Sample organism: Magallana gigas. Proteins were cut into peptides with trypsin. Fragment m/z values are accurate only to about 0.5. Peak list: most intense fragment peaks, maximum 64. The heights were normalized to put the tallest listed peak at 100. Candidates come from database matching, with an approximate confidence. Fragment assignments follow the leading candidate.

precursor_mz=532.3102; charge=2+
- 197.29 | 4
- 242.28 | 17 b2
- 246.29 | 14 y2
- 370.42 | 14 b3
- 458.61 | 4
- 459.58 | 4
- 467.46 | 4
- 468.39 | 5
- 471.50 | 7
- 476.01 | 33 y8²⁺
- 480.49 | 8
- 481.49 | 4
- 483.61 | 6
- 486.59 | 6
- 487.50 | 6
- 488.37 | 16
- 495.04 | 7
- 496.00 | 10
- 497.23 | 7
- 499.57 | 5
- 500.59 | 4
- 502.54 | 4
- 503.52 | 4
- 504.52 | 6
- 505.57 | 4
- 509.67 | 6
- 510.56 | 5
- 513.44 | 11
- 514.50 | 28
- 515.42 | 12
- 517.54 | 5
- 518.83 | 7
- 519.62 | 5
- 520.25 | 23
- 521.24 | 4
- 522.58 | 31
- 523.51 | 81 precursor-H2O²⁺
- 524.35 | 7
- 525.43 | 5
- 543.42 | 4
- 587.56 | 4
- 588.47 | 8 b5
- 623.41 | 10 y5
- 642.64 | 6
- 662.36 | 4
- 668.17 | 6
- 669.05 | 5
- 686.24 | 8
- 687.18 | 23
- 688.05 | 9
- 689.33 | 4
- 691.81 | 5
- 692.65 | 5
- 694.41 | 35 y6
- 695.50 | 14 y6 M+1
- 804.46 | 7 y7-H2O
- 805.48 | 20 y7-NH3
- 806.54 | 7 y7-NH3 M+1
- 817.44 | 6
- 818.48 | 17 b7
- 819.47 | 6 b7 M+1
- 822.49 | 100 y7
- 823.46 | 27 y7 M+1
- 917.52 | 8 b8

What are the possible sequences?
* LKQAFTEVK [confident, 99%]